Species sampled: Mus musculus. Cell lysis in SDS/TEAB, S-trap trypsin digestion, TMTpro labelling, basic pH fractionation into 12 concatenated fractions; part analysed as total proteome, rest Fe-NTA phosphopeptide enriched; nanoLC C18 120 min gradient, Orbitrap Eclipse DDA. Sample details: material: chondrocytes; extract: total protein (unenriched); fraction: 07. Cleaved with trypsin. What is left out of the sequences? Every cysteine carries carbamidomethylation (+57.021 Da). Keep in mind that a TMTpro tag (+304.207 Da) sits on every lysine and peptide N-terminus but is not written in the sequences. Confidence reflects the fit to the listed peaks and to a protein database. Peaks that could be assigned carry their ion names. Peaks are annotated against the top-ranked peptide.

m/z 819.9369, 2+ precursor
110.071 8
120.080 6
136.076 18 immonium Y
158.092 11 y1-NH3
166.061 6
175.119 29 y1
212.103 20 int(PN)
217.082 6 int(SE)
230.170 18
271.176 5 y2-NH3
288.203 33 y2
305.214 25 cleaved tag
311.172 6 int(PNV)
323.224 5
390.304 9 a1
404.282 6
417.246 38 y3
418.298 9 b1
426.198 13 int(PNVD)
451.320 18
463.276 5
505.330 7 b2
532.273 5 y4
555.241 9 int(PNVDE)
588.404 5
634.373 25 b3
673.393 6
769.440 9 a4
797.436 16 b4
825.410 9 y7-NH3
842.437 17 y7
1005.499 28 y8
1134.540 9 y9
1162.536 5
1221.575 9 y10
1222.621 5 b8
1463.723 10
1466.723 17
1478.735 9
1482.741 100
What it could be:
1. LSEYPNVDELR (confidence 0.99)
Modified residues: only the fixed ones
Calculated monoisotopic mass: 1637.8585 Da
Error: +0.4 ppm
Backbone bonds with an ion: 8 of 10
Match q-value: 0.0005
Protein: Rho guanine nucleotide exchange factor 12 (Arhgef12, Q8R4H2)
Location: 1001-1011
Organism: Mus musculus